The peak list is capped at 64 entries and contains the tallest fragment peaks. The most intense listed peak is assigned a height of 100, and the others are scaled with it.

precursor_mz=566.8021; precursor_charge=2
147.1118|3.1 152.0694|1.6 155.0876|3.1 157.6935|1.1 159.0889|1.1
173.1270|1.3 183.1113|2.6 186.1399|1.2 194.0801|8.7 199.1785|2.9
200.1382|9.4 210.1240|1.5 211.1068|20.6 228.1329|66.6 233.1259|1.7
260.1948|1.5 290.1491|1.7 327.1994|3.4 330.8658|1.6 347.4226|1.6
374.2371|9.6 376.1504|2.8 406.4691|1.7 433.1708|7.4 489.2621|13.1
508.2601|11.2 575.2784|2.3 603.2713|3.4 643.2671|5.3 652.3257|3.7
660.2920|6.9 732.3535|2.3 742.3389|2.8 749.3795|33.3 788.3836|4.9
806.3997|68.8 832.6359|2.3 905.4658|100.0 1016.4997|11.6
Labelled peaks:
y1 147.1118
a2 200.1382
b2-18 210.1240
b2-17 211.1068
b2 228.1329
y2 260.1948
b3 327.1994
y3 374.2371
int(PYD) 376.1504
int(GPYD) 433.1708
y4 489.2621
y9-18(2+) 508.2601
int(PYDNL) 603.2713
y5 652.3257
y6-17 732.3535
b7-17 742.3389
y6 749.3795
y7-18 788.3836
y7 806.3997
y8 905.4658
y9-17 1016.4997
Peptide: VQVGPYDNLK (confident)
Error: -2.4 ppm; Explained intensity: 89%; Measured neutral mass: 1131.590 Da

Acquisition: The sample is from Arabidopsis thaliana. Protease: trypsin.